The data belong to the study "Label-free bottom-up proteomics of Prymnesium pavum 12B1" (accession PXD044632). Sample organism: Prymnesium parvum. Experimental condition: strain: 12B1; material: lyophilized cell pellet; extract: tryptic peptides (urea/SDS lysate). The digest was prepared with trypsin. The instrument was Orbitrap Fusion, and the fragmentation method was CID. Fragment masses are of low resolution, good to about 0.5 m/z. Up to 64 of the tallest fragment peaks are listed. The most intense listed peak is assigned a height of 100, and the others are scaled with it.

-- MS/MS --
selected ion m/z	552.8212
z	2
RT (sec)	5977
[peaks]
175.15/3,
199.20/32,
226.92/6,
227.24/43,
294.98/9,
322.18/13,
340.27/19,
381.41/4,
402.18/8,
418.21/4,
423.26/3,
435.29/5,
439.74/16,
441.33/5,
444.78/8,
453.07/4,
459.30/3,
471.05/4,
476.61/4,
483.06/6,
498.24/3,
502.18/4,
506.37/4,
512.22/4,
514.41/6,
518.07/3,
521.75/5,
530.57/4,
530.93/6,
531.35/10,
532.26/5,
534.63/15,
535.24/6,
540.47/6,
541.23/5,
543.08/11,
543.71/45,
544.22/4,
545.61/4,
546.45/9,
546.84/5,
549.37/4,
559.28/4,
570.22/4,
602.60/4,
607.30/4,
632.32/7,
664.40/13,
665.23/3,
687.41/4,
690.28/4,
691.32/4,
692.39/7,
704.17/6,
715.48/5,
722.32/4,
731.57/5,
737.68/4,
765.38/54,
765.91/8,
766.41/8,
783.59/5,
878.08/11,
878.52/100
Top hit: LLITDNLFR (99%)
PTMs: none
Chemical formula: C51H85N13O14
Protein: Protein pelota homolog (AB1Y20_000781, A0AB34K6V6)
Neutral mass: 1103.628 Da
Labelled peaks: 175.15: y1 | 199.20: a2 | 227.24: b2 | 322.18: y2 | 340.27: b3 | 418.21: y3-NH3 | 423.26: b4-H2O | 435.29: y3 | 439.74: y7++ | 441.33: b4 | 531.35: y4-H2O | 543.71: prec-H2O++ | 549.37: y4 | 664.40: y5 | 665.23: y5 iso1 | 765.38: y6 | 783.59: b7 | 878.52: y7